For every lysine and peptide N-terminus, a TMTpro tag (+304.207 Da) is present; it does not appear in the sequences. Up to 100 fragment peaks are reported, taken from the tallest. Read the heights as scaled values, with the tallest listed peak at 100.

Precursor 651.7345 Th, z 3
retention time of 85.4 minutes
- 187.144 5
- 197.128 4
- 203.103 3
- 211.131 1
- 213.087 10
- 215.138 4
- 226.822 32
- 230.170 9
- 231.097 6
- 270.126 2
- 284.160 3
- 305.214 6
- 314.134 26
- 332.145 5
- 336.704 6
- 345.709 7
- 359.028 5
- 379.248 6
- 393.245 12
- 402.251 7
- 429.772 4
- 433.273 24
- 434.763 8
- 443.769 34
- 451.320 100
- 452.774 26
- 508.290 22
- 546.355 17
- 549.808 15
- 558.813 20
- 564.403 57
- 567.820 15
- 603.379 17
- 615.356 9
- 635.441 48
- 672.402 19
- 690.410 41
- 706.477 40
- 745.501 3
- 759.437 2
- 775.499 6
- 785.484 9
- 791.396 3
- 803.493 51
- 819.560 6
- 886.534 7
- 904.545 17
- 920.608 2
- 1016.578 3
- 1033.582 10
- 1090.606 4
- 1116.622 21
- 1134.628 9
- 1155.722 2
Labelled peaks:
mz,ion
451.320,y1 +K
564.403,y2 +I
635.441,y3 +A
706.477,y4 +A
819.560,y5 +L
920.608,y6 +T
433.273,b1 +Q
546.355,b2 +I
603.379,b3 +G
690.410,b4 +S
803.493,b5 +L
904.545,b6 +T
1033.582,b7 +E
1134.628,b8 +T
672.402,b4-H2O
785.484,b5-H2O
886.534,b6-H2O
1116.622,b8-H2O
775.499,a5
187.144,LT-CO internal
197.128,LT-H2O internal
203.103,TE-CO internal
213.087,TE-H2O internal
215.138,LT internal
231.097,TE internal
314.134,TET-H2O internal
332.145,TET internal
305.214,intact tag
Best match: QIGSLTETLAAIK, 99%
Formula: C75[13C]14H155N17[15N]4O26
Monoisotopic mass: 1952.1803 Da
Observed mass: 1952.182 Da
Specificity: one end was not made by the enzyme
Residues whose order the peaks leave open: none

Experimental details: The proteins had been digested by trypsin. Mass spectrometer used: Orbitrap Fusion Lumos.